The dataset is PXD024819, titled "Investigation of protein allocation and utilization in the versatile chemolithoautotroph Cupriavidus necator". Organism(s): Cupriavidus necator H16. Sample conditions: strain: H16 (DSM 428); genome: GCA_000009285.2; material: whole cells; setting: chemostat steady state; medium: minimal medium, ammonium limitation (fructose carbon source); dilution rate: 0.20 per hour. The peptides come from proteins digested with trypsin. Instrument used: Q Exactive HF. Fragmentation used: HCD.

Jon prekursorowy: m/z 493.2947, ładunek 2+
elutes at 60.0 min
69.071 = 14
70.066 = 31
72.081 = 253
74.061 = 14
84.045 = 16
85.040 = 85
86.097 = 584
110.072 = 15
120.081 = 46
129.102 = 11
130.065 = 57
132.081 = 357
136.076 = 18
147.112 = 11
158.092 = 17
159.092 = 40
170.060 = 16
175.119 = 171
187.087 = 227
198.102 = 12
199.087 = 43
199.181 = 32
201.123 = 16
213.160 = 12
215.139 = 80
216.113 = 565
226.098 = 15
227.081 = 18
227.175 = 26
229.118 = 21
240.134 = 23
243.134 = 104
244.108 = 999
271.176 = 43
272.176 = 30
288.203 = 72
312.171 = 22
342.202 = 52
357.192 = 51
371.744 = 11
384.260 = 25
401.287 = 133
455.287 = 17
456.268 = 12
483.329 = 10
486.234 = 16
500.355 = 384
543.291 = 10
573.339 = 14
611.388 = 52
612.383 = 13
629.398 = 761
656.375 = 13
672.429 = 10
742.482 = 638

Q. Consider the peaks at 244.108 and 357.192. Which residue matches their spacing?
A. The peaks are 113.084 apart, matching leucine or isoleucine (L/I) with residue mass 113.084.

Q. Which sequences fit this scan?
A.
1. GWIEVLLR (near certain, 99%)

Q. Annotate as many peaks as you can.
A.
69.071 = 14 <unknown>
70.066 = 31 <unknown>
72.081 = 253 <immonium V>
74.061 = 14 <unknown>
84.045 = 16 <immonium E-H2O>
85.040 = 85 <unknown>
86.097 = 584 <immonium L/I>
110.072 = 15 <unknown>
120.081 = 46 <unknown>
129.102 = 11 <unknown>
130.065 = 57 <unknown>
132.081 = 357 <unknown>
136.076 = 18 <unknown>
147.112 = 11 <unknown>
158.092 = 17 <y1-NH3>
159.092 = 40 <immonium W>
170.060 = 16 <unknown>
175.119 = 171 <y1>
187.087 = 227 <unknown>
198.102 = 12 <unknown>
199.087 = 43 <unknown>
199.181 = 32 <internal LL-CO>
201.123 = 16 <internal EV-CO>
213.160 = 12 <internal VL>
215.139 = 80 <internal IE-CO>
216.113 = 565 <a2>
226.098 = 15 <b2-H2O>
227.081 = 18 <unknown>
227.175 = 26 <internal LL>
229.118 = 21 <internal EV>
240.134 = 23 <unknown>
243.134 = 104 <internal IE>
244.108 = 999 <b2>
271.176 = 43 <y2-NH3>
272.176 = 30 <unknown>
288.203 = 72 <y2>
312.171 = 22 <unknown>
342.202 = 52 <internal IEV>
357.192 = 51 <b3>
371.744 = 11 <y6²⁺>
384.260 = 25 <y3-NH3>
401.287 = 133 <y3>
455.287 = 17 <internal IEVL>
456.268 = 12 <y7-NH3²⁺>
483.329 = 10 <y4-NH3>
486.234 = 16 <b4>
500.355 = 384 <y4>
543.291 = 10 <unknown>
573.339 = 14 <unknown>
611.388 = 52 <y5-H2O>
612.383 = 13 <unknown>
629.398 = 761 <y5>
656.375 = 13 <unknown>
672.429 = 10 <unknown>
742.482 = 638 <y6>

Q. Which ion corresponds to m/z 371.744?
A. The peak at m/z 371.744 is assigned to y6²⁺, which represents the last 6 residues (IEVLLR), charge 2+.

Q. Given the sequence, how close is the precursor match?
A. The error is -0.8 ppm relative to the theoretical m/z of 493.2951.